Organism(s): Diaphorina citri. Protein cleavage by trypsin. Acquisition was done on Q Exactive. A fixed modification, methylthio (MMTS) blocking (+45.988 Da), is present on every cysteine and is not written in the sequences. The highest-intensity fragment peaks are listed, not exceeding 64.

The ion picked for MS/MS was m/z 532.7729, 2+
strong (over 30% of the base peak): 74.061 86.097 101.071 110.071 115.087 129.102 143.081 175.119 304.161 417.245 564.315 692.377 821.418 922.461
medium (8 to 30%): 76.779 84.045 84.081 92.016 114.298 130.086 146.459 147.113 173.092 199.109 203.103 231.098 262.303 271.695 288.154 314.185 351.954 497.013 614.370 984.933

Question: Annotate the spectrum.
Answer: 74.06 (immonium T); 84.05 (immonium E-H2O); 86.10 (immonium L/I); 101.07 (immonium Q); 115.09 (a2); 143.08 (b2); 173.09 (AT internal); 175.12 (y1); 203.10 (TE-CO internal); 231.10 (TE internal); 304.16 (y2); 417.25 (y3); 564.32 (y4); 692.38 (y5); 821.42 (y6); 922.46 (y7)

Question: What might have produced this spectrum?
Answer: AATEQFLER, 0.99

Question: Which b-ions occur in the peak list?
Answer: b2.

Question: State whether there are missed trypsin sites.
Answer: Zero.